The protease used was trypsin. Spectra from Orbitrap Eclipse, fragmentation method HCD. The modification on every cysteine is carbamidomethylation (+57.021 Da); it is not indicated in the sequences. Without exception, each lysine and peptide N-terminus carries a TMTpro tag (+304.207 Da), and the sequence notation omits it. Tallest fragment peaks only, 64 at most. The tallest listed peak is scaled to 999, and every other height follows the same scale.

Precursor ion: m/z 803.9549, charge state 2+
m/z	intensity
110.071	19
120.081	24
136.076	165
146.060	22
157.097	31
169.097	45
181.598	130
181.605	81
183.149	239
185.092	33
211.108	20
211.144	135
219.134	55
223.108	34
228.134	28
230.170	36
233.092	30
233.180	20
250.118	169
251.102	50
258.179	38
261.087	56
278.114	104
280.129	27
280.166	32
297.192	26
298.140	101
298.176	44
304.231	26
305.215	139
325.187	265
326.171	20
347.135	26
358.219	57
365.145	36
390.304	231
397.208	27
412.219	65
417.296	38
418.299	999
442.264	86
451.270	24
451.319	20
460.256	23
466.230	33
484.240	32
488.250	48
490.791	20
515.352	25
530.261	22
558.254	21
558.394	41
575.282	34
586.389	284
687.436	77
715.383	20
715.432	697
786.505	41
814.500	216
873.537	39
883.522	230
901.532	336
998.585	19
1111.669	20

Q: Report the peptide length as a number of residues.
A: Its length is 12 residues.

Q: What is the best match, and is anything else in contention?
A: LPAEVSPINYSL - very high

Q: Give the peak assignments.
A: y2 = 219.134 | b1 = 418.299 | b2 = 515.352 | b3 = 586.389 | b4 = 715.432 | b5 = 814.500 | b6 = 901.532 | b7 = 998.585 | b8 = 1111.669 | b6-H2O = 883.522 | a1 = 390.304 | a3 = 558.394 | a4 = 687.436 | a5 = 786.505 | a6 = 873.537 | internal-SP-CO = 157.097 | internal-PA = 169.097 | internal-PI-CO = 183.149 | internal-SP = 185.092 | internal-PI = 211.144 | internal-YS-CO = 223.108 | internal-IN = 228.134 | internal-YS-H2O = 233.092 | internal-NY-CO = 250.118 | internal-YS = 251.102 | internal-NY = 278.114 | internal-PAE-H2O = 280.129 | internal-SPI-H2O = 280.166 | internal-PAE = 298.140 | internal-SPI = 298.176 | internal-PIN = 325.187 | internal-NYS-H2O = 347.135 | internal-NYS = 365.145 | internal-PAEV = 397.208 | internal-SPIN = 412.219 | internal-PAEVS = 484.240 | internal-PINY = 488.250 | internal-PINYS = 575.282 | imm. Y = 136.076 | whole tag = 305.215

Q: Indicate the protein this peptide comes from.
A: Puromycin-sensitive aminopeptidase (Npepps, Q11011), residues 55 to 66.